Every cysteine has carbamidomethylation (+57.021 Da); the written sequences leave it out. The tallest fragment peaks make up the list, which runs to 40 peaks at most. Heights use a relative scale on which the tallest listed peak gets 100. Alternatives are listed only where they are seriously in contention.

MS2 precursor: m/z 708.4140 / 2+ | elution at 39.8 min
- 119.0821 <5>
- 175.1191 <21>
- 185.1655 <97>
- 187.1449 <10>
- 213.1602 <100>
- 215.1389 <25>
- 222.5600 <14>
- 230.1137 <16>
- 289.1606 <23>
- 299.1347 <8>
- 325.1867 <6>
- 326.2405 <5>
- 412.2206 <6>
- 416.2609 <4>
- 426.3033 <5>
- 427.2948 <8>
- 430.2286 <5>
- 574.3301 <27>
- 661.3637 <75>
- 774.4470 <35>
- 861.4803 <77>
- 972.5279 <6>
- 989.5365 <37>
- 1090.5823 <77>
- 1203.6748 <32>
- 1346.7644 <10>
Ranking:
1) LVITQSISGTGALR [firm]
Modifications: none | Theoretical neutral mass: 1414.8144 Da | Mass error: -0.7 ppm | Matched intensity: 89% | Protein: Aspartate aminotransferase (SMACR_08142, A0A8S8ZH96) | Position in protein: 127-140 | Taxon: Sordaria macrospora | Order not fixed by the main ion series: L1-V2, G9-T10, G11-L13
Assigned peaks:
- 175.1191: y_1
- 185.1655: a_2
- 187.1449: int(IT-CO)
- 213.1602: b_2
- 215.1389: int(IT)
- 230.1137: int(TQ)
- 326.2405: b_3
- 416.2609: y_4
- 427.2948: b_4
- 430.2286: int(ITQS)
- 574.3301: y_6
- 661.3637: y_7
- 774.4470: y_8
- 861.4803: y_9
- 989.5365: y_10
- 1090.5823: y_11
- 1203.6748: y_12

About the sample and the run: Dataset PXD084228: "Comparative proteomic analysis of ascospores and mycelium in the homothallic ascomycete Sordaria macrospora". Species of origin: Sordaria macrospora. Recorded for this sample: genotype: wild type; medium: SWG medium. Proteolysis was carried out with trypsin. Setup: Q Exactive HF, HCD.